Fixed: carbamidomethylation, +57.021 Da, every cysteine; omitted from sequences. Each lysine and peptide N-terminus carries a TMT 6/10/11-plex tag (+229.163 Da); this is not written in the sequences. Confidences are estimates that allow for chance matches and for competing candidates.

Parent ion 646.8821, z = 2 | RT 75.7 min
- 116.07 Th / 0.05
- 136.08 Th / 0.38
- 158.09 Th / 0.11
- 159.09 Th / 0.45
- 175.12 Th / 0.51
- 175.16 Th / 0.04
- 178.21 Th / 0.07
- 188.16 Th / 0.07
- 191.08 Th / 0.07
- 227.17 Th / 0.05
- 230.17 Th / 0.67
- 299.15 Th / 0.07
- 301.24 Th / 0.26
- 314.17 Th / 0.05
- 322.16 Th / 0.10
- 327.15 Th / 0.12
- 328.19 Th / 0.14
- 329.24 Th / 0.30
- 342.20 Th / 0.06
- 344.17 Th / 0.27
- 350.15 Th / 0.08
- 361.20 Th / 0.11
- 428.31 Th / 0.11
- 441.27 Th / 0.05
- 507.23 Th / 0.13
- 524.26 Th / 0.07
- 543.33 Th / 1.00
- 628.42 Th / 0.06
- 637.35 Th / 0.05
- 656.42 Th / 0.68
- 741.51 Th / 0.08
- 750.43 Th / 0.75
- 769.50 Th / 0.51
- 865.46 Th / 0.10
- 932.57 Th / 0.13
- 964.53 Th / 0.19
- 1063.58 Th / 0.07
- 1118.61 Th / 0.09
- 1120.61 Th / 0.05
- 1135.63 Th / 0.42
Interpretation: VVDLLYWR
Probability: 0.99
Modified residues: only the fixed ones; Monoisotopic mass: 1291.7491 Da; Matched intensity: 86%; Bond coverage: 7 of 7; Protein: Reticulon-4 (Rtn4, Q99P72); Protein positions: 975-982; Precursor neutral mass: 1291.750 Da; Order not fixed by the main ion series: none
Assignments:
175.12	y1
361.20	y2
524.26	y3
637.35	y4
750.43	y5
865.46	y6
964.53	y7
329.24	b1
428.31	b2
543.33	b3
656.42	b4
769.50	b5
932.57	b6
158.09	y1-NH3
344.17	y2-NH3
507.23	y3-NH3
301.24	a1
628.42	a4
741.51	a5
227.17	int. LL
322.16	int. YW-CO
328.19	int. VDL
342.20	int. DLL
350.15	int. YW
441.27	int. VDLL
136.08	Imm-Y
159.09	Imm-W
230.17	cleaved tag

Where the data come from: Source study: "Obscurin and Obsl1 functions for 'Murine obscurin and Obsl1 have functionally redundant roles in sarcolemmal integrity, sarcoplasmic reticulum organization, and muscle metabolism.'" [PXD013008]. Organism(s): Mus musculus. The study asks what unique and redundant roles obscurin and its homolog Obsl1 play in skeletal muscle, using obscurin knockout, muscle-specific Obsl1 knockout and double knockout mice. Tibialis anterior and soleus muscle proteomes were compared between control and knockout genotypes using isobaric labelling with all genotypes multiplexed in one set per muscle. The sample: run type: fraction series; material: soleus muscle. Digestion was done with trypsin. The mass spectrometer used was LTQ Orbitrap Elite, with HCD as the fragmentation method.